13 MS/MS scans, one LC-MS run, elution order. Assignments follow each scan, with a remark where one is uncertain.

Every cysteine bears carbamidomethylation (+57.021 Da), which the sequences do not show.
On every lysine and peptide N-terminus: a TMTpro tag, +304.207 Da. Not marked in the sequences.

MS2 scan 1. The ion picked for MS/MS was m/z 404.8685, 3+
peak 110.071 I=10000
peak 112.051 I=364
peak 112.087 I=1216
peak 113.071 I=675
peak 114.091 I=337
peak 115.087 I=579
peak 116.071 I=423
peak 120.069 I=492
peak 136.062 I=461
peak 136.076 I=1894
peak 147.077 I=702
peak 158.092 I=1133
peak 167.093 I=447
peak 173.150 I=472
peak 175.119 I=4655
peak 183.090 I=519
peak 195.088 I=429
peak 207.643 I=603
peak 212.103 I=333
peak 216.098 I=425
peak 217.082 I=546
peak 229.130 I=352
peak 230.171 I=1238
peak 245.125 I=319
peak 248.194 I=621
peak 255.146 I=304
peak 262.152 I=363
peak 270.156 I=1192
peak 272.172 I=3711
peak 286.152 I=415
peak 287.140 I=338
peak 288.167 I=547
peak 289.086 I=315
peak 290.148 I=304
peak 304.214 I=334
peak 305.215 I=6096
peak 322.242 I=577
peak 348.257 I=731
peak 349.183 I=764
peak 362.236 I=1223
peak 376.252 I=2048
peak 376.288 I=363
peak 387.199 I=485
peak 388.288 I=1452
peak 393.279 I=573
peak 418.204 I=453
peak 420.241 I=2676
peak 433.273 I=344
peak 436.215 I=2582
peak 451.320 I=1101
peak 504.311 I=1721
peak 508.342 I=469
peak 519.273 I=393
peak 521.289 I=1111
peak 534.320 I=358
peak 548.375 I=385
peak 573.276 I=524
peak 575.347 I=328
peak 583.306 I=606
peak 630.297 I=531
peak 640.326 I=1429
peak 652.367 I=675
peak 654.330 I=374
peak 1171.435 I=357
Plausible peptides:
#1 DYGHSSSR (99%)
Intensity explained: 54%; Backbone bonds with an ion: 7 of 7; Measured neutral mass: 1211.584 Da
Peak identities:
110.071	imm. H
112.087	imm. R-NH3
136.076	imm. Y
158.092	y1-NH3
167.093	internal GH-CO
175.119	y1
195.088	internal GH
245.125	y2-NH3
262.152	y2
287.140	y5++
305.215	cleaved tag
349.183	y3
418.204	y4-H2O
420.241	b1
436.215	y4
573.276	y5
583.306	b2
630.297	y6
640.326	b3

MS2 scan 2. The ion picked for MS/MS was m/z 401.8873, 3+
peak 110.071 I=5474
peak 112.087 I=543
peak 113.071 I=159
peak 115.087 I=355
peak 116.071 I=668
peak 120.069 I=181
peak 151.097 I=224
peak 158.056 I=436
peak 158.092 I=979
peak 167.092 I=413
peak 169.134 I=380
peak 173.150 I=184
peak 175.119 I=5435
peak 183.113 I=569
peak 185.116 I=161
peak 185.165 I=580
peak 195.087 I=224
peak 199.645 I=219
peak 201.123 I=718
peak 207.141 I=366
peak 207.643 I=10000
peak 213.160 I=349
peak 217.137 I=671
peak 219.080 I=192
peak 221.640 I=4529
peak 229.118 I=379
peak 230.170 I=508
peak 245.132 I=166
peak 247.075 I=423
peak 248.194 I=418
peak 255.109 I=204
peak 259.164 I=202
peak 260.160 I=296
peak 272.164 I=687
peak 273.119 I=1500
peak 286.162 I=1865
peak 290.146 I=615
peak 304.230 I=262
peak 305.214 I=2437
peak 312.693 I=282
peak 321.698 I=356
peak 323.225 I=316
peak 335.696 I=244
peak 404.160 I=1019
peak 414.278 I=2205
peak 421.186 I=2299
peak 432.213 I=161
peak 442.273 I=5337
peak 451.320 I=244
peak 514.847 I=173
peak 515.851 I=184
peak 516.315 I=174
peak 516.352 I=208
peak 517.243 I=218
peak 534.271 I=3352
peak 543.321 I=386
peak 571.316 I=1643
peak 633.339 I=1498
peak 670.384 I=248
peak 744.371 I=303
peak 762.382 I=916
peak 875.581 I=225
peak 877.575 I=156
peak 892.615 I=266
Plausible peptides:
#1 HEVIMDR (99%)
Intensity explained: 70%; Backbone bonds with an ion: 6 of 6; Measured neutral mass: 1202.640 Da
Peak identities:
110.071	imm. H
112.087	imm. R-NH3
158.092	y1-NH3
175.119	y1
185.165	internal VI-CO
201.123	internal EV-CO
213.160	internal VI
217.137	internal IM-CO
219.080	internal MD-CO
221.640	b1++
229.118	internal EV
245.132	internal IM
247.075	internal MD
273.119	y2-NH3
286.162	b2++
290.146	y2
305.214	cleaved tag
335.696	b3++
404.160	y3-NH3
414.278	a1
421.186	y3
442.273	b1
517.243	y4-NH3
534.271	y4
543.321	a2
571.316	b2
633.339	y5
670.384	b3
744.371	y6-H2O
762.382	y6

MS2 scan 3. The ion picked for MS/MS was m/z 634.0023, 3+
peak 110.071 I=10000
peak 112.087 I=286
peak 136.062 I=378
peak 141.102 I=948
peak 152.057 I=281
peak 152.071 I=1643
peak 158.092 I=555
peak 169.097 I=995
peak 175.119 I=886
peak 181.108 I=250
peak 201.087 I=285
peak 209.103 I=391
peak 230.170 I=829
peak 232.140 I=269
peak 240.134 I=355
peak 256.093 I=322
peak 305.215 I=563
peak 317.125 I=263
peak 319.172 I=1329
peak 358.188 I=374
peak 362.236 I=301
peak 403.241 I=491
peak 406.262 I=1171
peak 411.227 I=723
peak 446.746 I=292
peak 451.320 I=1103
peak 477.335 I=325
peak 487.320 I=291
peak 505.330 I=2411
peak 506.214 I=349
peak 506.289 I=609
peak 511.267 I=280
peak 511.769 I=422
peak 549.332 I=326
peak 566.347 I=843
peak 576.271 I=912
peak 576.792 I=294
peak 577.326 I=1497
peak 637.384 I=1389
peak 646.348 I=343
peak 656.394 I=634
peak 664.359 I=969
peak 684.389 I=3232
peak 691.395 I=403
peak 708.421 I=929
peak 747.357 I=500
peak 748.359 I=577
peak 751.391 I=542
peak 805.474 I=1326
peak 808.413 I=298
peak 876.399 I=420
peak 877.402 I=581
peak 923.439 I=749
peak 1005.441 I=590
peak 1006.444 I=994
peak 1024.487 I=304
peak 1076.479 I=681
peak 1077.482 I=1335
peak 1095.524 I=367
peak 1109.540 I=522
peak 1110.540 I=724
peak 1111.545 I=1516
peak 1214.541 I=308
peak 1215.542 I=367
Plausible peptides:
#1 GSGASSGDTAPAADK (99%)
Intensity explained: 25%; Backbone bonds with an ion: 13 of 14; Measured neutral mass: 1898.985 Da
Peak identities:
240.134	internal APA
305.215	cleaved tag
362.236	b1
403.241	y5++
451.320	y1
506.289	b3
549.332	a4
566.347	y2
577.326	b4
637.384	y3
646.348	b5-H2O
664.359	b5
691.395	y4-NH3
708.421	y4
751.391	b6
805.474	y5
808.413	b7
923.439	b8
1024.487	b9
1095.524	b10

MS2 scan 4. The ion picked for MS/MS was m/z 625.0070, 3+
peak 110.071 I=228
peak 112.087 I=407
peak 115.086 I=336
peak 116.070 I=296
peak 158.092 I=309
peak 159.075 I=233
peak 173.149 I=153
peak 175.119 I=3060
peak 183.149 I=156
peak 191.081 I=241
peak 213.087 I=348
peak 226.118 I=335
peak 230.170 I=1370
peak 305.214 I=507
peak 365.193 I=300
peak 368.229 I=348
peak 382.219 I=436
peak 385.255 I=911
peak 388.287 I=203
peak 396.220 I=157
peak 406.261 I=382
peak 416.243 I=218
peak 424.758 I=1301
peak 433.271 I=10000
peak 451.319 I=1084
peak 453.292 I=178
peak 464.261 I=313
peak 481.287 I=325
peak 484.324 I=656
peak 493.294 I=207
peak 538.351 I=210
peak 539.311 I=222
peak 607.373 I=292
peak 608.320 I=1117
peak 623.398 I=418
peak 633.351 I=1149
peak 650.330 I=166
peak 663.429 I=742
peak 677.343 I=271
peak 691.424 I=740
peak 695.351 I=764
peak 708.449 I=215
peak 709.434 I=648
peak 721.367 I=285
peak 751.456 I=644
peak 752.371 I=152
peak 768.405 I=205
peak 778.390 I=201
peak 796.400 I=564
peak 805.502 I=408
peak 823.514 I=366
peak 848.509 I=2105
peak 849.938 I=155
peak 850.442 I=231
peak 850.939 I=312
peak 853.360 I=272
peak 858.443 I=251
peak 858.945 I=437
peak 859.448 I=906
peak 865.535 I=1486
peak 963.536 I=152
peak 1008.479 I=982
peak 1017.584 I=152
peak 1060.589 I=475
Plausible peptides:
#1 TSDSTPDPQRVPLR (99%)
Intensity explained: 73%; Backbone bonds with an ion: 9 of 13; Measured neutral mass: 1871.999 Da
Peak identities:
112.087	imm. R-NH3
158.092	y1-NH3
175.119	y1
213.087	internal PD
226.118	internal PQ
305.214	cleaved tag
368.229	y3-NH3
382.219	internal PQR
385.255	y3
406.261	b1
424.758	y7-NH3++
433.271	y7++
481.287	internal PQRV
484.324	y4
493.294	b2
539.311	y9++
608.320	b3
623.398	y5-NH3
633.351	y11++
677.343	b4-H2O
691.424	internal PQRVPL
695.351	b4
751.456	y6-NH3
768.405	a5
778.390	b5-H2O
796.400	b5
848.509	y7-NH3
865.535	y7
963.536	y8-NH3
1008.479	b7
1060.589	y9-NH3

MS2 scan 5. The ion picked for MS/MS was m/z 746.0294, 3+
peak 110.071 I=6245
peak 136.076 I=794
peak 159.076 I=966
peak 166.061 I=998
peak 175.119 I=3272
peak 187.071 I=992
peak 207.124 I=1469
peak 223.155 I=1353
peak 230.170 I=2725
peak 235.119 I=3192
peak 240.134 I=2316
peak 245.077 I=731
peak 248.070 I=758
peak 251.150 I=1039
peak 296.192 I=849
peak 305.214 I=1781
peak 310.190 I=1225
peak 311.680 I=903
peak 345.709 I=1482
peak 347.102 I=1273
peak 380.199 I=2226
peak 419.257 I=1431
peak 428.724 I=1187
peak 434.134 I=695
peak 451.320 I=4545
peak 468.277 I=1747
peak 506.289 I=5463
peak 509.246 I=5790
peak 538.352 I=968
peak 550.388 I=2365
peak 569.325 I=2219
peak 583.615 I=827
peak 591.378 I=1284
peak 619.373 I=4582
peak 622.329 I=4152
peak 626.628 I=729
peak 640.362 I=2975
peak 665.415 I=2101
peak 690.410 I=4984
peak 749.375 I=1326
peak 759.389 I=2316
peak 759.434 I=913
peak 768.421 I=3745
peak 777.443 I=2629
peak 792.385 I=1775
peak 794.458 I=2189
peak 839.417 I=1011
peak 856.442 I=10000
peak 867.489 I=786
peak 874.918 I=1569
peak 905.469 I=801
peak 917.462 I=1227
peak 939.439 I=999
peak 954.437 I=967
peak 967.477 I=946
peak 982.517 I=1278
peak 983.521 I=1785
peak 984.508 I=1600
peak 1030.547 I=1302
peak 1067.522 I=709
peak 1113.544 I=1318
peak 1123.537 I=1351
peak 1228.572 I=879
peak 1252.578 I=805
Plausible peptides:
#1 NSIASCADEQPHIGNYR (99%)
Intensity explained: 62%; Backbone bonds with an ion: 13 of 16; Measured neutral mass: 2235.066 Da
Peak identities:
110.071	imm. H
136.076	imm. Y
159.076	internal AS
175.119	y1
187.071	internal AD
207.124	internal PH-CO
223.155	internal HI-CO
235.119	internal PH
245.077	internal DE
248.070	internal SC
251.150	internal HI
305.214	cleaved tag
347.102	internal CAD
380.199	y6++
419.257	b1
428.724	y7++
434.134	internal SCAD
506.289	b2
509.246	y4
591.378	a3
619.373	b3
622.329	y5
690.410	b4
759.389	y6
759.434	b5-H2O
777.443	b5
839.417	y7-NH3
856.442	y7
967.477	y8-NH3
984.508	y8
1113.544	y9
1123.537	b8
1228.572	y10
1252.578	b9

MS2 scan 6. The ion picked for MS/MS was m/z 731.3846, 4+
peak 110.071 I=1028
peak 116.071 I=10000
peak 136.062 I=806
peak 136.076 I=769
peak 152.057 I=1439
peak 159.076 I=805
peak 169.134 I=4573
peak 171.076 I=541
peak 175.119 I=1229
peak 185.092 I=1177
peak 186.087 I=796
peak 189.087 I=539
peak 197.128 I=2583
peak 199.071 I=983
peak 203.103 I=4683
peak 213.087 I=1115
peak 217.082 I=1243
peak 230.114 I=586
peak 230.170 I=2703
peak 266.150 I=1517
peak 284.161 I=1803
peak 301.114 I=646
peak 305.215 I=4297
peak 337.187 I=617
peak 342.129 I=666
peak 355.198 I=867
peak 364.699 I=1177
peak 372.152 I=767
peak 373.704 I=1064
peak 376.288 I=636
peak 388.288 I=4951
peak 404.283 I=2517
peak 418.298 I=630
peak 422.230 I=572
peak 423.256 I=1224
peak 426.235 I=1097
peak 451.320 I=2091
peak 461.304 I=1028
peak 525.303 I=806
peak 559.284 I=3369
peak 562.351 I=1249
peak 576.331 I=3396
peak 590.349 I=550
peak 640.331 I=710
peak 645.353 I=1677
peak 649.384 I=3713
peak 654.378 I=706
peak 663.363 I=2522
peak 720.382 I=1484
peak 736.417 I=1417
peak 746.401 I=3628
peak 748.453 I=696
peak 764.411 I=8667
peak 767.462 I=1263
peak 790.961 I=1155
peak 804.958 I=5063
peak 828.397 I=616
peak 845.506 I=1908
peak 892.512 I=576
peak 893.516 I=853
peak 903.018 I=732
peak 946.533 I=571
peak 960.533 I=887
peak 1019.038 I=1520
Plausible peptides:
#1 VGDSTPVSEKPVSAAVDANASESP (90%)
Intensity explained: 70%; Backbone bonds with an ion: 11 of 23; Measured neutral mass: 2921.509 Da
Peak identities:
116.071	y1
159.076	internal SA
169.134	internal PV-CO
171.076	internal ST-H2O
185.092	y2-H2O
186.087	internal AN
189.087	internal ST
197.128	internal PV
199.071	internal SE-H2O
203.103	y2
217.082	internal SE
230.114	internal SAA
266.150	internal PVS-H2O
284.161	internal PVS
301.114	internal DAN
305.215	cleaved tag
355.198	internal PVSA
372.152	internal DANA
376.288	a1
404.283	b1
426.235	internal PVSAA
461.304	b2
525.303	internal PVSAAV
562.351	internal EK
576.331	b3
645.353	b4-H2O
649.384	internal SEK
663.363	b4
736.417	a5
746.401	b5-H2O
748.453	internal VSEK
764.411	b5
804.958	b10++
845.506	internal PVSEK
903.018	b12++
946.533	b13++
960.533	b7

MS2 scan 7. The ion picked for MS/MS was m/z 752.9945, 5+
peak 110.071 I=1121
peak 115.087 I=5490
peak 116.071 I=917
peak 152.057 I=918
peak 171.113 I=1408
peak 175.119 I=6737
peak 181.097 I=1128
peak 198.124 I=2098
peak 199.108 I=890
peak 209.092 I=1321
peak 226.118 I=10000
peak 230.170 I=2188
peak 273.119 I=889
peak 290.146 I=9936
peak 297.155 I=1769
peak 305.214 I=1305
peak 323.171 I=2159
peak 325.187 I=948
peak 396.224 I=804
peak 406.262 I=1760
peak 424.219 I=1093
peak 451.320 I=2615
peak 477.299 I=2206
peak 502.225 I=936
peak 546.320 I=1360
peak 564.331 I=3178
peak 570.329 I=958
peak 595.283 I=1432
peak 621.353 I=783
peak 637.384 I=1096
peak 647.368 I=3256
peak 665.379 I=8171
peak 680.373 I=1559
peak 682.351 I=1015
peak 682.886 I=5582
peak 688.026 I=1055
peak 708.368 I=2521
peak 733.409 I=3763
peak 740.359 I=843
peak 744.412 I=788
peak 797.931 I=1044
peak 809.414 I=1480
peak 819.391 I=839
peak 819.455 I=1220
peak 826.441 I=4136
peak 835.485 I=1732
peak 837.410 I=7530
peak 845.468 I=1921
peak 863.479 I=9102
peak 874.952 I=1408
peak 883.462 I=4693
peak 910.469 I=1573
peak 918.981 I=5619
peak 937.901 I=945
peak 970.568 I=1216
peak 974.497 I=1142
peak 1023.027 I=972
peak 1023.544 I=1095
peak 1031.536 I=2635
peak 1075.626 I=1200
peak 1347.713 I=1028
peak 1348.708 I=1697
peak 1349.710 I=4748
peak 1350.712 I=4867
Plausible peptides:
#1 TASTPTPPQTGGGLEPQANGETPQVAVIVRPDDR (90%)
Intensity explained: 68%; Backbone bonds with an ion: 16 of 33; Measured neutral mass: 3759.936 Da
Peak identities:
171.113	internal GL
175.119	y1
181.097	internal TP-H2O
198.124	internal PQ-CO
199.108	internal TP
226.118	internal PQ
273.119	y2-NH3
290.146	y2
297.155	internal PQA
305.214	cleaved tag
323.171	internal PPQ
325.187	internal PQV
396.224	internal PQVA
406.262	b1
424.219	internal TPPQ
477.299	b2
502.225	y4
546.320	b3-H2O
564.331	b3
570.329	y10++
637.384	a4
647.368	b4-H2O
665.379	b4
682.886	y12++
688.026	y19+++
733.409	y13++
797.931	y14++
826.441	y15++
835.485	a6
845.468	b6-H2O
863.479	b6
874.952	y16-NH3++
883.462	y16++
910.469	y17-NH3++
918.981	y17++
974.497	y18-NH3++
1023.027	y19-NH3++
1031.536	y19++

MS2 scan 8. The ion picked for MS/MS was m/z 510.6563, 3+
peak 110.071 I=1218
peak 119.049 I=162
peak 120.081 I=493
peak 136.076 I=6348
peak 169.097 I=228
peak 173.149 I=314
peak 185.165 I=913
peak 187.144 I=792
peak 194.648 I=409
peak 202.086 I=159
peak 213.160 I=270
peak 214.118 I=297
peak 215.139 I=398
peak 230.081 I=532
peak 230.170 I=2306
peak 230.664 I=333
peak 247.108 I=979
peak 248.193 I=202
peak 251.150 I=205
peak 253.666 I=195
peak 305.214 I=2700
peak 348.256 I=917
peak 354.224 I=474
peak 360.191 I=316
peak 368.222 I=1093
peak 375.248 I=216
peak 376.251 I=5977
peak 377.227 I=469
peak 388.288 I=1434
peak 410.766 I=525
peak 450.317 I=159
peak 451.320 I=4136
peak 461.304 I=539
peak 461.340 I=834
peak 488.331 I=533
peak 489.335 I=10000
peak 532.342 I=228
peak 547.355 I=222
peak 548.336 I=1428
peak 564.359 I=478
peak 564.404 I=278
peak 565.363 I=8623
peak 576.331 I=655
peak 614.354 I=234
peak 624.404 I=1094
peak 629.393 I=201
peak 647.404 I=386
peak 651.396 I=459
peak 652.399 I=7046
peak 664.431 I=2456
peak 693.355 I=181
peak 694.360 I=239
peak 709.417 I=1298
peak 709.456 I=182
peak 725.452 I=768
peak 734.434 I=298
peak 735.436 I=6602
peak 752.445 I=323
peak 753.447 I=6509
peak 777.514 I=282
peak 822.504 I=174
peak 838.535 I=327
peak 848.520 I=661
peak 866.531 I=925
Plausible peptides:
#1 ALYTLVNK (99%)
Intensity explained: 79%; Backbone bonds with an ion: 7 of 7; Measured neutral mass: 1528.947 Da
Peak identities:
136.076	imm. Y
185.165	internal LV-CO
187.144	internal TL-CO
213.160	internal LV
214.118	internal VN
215.139	internal TL
305.214	cleaved tag
348.256	a1
376.251	b1
451.320	y1
461.340	a2
489.335	b2
547.355	y2-H2O
548.336	y2-NH3
565.363	y2
624.404	a3
647.404	y3-NH3
652.399	b3
664.431	y3
725.452	a4
735.436	b4-H2O
753.447	b4
777.514	y4
838.535	a5
848.520	b5-H2O
866.531	b5

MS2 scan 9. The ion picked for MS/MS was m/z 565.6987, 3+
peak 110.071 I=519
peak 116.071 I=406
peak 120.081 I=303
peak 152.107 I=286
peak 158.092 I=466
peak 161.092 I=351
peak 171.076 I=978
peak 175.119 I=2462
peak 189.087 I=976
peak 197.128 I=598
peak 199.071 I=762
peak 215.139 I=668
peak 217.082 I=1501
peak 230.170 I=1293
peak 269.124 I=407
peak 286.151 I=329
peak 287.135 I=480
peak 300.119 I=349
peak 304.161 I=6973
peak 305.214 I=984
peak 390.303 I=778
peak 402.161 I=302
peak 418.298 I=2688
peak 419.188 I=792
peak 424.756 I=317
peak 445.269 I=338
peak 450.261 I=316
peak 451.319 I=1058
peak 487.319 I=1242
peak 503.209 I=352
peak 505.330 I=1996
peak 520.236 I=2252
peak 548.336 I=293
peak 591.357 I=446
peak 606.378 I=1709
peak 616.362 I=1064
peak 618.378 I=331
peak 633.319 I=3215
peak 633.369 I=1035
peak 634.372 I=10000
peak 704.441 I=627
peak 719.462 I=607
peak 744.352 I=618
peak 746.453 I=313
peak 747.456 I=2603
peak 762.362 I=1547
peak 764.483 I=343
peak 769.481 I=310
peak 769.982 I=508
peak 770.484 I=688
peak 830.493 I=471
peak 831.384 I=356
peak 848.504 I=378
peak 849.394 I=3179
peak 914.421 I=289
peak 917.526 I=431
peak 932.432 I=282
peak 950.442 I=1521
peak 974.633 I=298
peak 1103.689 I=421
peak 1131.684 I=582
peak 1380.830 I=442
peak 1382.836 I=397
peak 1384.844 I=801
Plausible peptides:
#1 RFIPLAELK (80%)
Measured neutral mass: 1694.074 Da
Peak identities:
120.081	imm. F
305.214	cleaved tag
451.319	y1
591.357	b2-NH3
704.441	b3-NH3
747.456	y4-NH3
764.483	y4
974.633	y6
1103.689	a7
1131.684	b7
Likely interfering peptide: ISELTSELTDER (3+, m/z 566.30): y1 175.119, y2 304.161, y3 419.188, b2 505.330, y4 520.236, y5 633.319, b3 634.372, y6 762.362, b5 848.504, y7 849.394, y8 950.442

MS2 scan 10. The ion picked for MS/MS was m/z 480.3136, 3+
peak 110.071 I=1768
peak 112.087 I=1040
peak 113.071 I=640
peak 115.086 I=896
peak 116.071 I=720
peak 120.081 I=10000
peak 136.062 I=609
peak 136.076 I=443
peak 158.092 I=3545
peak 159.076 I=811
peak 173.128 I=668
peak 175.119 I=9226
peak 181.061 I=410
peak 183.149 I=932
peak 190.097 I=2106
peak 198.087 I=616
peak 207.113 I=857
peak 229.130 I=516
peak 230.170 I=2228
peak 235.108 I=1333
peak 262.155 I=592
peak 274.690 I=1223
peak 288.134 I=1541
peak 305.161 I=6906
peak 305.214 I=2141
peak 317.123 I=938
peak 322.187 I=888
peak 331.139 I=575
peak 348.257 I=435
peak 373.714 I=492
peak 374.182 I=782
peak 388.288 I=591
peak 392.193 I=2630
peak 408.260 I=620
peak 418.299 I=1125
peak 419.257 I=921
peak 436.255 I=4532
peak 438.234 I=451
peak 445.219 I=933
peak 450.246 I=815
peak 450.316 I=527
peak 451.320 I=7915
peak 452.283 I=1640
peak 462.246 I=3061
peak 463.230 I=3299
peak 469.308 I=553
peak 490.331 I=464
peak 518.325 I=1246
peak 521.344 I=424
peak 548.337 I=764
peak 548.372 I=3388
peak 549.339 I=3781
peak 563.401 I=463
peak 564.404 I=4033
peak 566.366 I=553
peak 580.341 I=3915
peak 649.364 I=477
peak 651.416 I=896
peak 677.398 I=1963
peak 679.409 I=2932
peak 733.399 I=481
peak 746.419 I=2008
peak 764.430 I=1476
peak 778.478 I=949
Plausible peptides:
#1 FQVVIPK (98%)
Intensity explained: 30%; Backbone bonds with an ion: 6 of 6; Measured neutral mass: 1437.919 Da
Peak identities:
120.081	imm. F
274.690	y2++
305.214	cleaved tag
451.320	y1
452.283	b1
548.372	y2
580.341	b2
651.416	a3
679.409	b3
778.478	b4

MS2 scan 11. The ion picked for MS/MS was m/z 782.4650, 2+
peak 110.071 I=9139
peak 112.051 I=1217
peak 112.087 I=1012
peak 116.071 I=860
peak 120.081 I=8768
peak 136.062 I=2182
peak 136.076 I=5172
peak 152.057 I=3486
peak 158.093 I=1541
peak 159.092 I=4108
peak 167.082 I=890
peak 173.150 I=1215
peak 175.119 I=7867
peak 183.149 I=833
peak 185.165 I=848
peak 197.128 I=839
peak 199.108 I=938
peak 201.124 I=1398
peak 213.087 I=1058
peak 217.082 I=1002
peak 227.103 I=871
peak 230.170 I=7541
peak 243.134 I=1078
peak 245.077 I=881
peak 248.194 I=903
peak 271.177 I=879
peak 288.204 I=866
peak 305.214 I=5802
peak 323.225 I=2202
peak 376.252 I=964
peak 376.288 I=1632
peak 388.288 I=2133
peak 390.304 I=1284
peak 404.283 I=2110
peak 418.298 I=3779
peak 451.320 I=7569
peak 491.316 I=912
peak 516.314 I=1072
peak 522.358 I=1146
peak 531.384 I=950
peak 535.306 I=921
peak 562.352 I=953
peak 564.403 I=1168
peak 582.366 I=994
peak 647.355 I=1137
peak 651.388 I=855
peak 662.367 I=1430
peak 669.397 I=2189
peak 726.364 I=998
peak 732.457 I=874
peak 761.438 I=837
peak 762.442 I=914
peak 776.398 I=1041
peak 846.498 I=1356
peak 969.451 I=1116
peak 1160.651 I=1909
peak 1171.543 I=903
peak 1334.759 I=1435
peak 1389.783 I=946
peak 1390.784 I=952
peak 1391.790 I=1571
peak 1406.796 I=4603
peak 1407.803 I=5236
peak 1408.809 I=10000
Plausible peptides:
#1 VSLQNLSMVLR (90%)
Intensity explained: 19%; Backbone bonds with an ion: 6 of 10; Measured neutral mass: 1562.915 Da
Peak identities:
112.087	imm. R-NH3
158.093	y1-NH3
175.119	y1
271.177	y2-NH3
288.204	y2
305.214	cleaved tag
376.288	a1
404.283	b1
491.316	b2
732.457	b4
846.498	b5
1160.651	y10

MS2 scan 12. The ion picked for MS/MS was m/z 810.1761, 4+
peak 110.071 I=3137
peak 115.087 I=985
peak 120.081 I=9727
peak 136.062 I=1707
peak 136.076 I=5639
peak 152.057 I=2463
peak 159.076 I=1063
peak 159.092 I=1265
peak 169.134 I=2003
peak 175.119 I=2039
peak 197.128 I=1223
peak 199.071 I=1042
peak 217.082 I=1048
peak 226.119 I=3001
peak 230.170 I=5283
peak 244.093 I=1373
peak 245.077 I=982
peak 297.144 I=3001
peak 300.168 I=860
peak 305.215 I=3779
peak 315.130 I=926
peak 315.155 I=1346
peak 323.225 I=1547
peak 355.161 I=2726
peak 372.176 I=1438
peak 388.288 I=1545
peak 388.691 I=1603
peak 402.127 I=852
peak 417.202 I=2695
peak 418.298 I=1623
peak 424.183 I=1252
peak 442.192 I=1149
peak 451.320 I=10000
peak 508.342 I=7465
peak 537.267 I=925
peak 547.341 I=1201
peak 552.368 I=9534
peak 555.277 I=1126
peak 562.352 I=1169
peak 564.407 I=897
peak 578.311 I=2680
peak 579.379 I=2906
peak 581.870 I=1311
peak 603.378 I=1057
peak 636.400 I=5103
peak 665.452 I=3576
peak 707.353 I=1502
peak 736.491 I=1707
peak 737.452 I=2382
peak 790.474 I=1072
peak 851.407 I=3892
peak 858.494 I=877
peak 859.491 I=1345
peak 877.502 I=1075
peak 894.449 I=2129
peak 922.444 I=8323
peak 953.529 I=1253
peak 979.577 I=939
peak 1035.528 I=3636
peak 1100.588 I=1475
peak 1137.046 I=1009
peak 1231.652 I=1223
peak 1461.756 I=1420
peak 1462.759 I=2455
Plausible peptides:
#1 TGDESGALPVPQESIMENVDQAITK (90%)
Intensity explained: 37%; Backbone bonds with an ion: 11 of 24; Measured neutral mass: 3236.675 Da
Peak identities:
305.215	cleaved tag
315.130	internal DQA
355.161	internal PQE
442.192	internal PQES
451.320	y1
552.368	y2
555.277	internal PQESI
578.311	b3
665.452	y3
707.353	b4
736.491	y4
851.407	b6
894.449	a7
922.444	b7
979.577	y6
1035.528	b8
1231.652	b10

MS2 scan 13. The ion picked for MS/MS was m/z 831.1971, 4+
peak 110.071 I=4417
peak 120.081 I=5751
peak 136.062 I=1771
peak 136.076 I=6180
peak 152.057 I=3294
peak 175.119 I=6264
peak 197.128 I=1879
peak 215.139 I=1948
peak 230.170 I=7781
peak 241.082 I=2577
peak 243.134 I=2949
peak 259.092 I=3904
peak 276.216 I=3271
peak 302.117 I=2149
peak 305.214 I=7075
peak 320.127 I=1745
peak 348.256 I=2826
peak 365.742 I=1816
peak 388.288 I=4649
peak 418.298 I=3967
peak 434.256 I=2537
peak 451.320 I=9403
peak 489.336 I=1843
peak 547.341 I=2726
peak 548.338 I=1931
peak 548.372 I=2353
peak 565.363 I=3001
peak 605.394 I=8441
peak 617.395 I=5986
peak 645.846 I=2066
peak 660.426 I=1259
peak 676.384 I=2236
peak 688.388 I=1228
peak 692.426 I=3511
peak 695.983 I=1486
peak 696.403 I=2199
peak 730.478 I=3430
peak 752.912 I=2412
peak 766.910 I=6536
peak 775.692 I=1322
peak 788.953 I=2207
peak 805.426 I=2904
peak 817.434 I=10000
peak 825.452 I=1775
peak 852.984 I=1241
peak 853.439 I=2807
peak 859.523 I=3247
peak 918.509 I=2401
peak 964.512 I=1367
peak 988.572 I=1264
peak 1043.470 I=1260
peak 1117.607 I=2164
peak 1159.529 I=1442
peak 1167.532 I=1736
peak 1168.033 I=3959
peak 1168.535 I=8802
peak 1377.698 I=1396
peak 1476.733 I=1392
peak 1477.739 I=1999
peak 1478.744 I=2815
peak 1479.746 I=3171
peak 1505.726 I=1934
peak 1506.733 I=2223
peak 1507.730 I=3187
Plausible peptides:
#1 IAQLEEELEEEQGNTELINDRLK (90%)
Intensity explained: 20%; Backbone bonds with an ion: 10 of 22; Measured neutral mass: 3320.759 Da
Peak identities:
305.214	cleaved tag
418.298	b1
451.320	y1
489.336	b2
617.395	b3
730.478	b4
788.953	y11++
852.984	y12++
859.523	b5
988.572	b6
1117.607	b7

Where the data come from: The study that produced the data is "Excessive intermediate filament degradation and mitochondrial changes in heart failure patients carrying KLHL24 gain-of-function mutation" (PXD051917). This sample is of Homo sapiens origin. The peptides come from proteins digested with trypsin. Instrument: Orbitrap Exploris 480, HCD.